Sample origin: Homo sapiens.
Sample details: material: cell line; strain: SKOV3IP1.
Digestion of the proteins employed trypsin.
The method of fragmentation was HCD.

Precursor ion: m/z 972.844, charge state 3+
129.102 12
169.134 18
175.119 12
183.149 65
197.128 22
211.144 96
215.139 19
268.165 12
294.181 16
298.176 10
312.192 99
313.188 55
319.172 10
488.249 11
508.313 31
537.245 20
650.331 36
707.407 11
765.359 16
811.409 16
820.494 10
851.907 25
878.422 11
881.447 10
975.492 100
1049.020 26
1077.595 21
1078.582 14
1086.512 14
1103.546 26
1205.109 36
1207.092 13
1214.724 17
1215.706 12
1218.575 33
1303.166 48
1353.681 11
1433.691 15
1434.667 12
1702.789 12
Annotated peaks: internal PV-CO 169.134, y1 175.119, a2 183.149, internal PV 197.128, b2 211.144, internal LT 215.139, b3-H2O 294.181, internal TPV 298.176, b3 312.192, internal PSK 313.188, y3 319.172, y9²⁺ 488.249, b5 508.313, y5 537.245, y6 650.331, y7 765.359, b8 820.494, y16²⁺ 851.907, y9 975.492, y20²⁺ 1049.020, y10-NH3 1086.512, y10 1103.546, y23²⁺ 1205.109, b12 1214.724, y11 1218.575, y25²⁺ 1303.166, y26²⁺ 1353.681, y16 1702.789
Interpretation: PLTPVPSKPPVTPATSQDQPLDLSMGSR [almost certain]
Calculated mass: 2915.5063 Da; Explained intensity: 85%; Cleavages seen: 13 of 27; Organism: Homo sapiens; Observed mass: 2915.510 Da; Residues whose order the peaks leave open: P1-L2, P4-V5, P6-K8, P9-T12, P13-Q17, P20-L21, S24-M25, G26-S27